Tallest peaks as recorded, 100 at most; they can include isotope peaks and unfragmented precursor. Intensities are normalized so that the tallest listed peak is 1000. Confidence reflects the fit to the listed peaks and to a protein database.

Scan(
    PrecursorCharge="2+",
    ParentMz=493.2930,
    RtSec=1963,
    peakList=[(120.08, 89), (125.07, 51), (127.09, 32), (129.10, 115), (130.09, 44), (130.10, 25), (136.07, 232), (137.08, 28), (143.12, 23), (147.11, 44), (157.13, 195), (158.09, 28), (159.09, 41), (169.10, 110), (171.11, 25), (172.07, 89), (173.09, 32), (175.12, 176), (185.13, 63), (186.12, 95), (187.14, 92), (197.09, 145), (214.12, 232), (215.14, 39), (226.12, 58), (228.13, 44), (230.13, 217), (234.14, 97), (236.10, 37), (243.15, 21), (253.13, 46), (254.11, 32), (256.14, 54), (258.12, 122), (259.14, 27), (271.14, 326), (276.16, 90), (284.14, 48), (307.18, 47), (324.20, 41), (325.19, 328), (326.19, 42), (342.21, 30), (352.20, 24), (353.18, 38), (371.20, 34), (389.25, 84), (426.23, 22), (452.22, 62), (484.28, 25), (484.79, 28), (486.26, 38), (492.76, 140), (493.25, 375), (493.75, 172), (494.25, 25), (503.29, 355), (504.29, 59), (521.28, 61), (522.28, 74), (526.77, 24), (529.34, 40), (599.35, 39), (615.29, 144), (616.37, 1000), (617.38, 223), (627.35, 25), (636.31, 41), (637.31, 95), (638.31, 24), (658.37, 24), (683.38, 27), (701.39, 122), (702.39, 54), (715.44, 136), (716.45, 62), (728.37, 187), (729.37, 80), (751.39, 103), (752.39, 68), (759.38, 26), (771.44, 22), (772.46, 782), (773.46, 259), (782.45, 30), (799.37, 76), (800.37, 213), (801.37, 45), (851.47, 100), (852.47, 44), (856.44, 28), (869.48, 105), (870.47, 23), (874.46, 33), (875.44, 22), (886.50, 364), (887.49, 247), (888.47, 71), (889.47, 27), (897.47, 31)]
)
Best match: VNGVLNLTR
Confidence: 99%
Alternative assignments: none close
Molecular formula: C42H76N14O13 | Monoisotopic mass: 984.5716 Da | Share of listed intensity explained: 48% | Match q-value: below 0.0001 | Source protein: Protein phosphatase fem-2 (fem-2, P49594) | Protein positions: 328-336 | Organism: Caenorhabditis elegans | Observed mass: 984.571 Da
Peak assignments:
ion	m/z
y1-NH3	158.09
NG internal	172.07
y1	175.12
a2	186.12
LT-CO internal	187.14
b2-NH3	197.09
b2	214.12
LT internal	215.14
LN internal	228.13
a3	243.15
b3-H2O	253.13
b3-NH3	254.11
y2-NH3	259.14
b3	271.14
y2	276.16
b4-H2O	352.20
b4-NH3	353.18
y3	389.25
y4-NH3	486.26
y4	503.29
y4 isotope	504.29
y5-NH3	599.35
y5	616.37
y5 isotope	617.38
y6	715.44
y6 isotope	716.45
y7	772.46
y7 isotope	773.46
y8-NH3	869.48
y8	886.50

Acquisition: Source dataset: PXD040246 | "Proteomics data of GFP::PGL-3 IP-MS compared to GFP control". Species: Caenorhabditis elegans. Experimental condition: material: embryos; treatment: heat stress (26 °C); extract: GFP-Trap immunoprecipitation. Proteolysis was carried out with trypsin. The peptide ions were fragmented by HCD; the mass spectrometer was Orbitrap Exploris 480.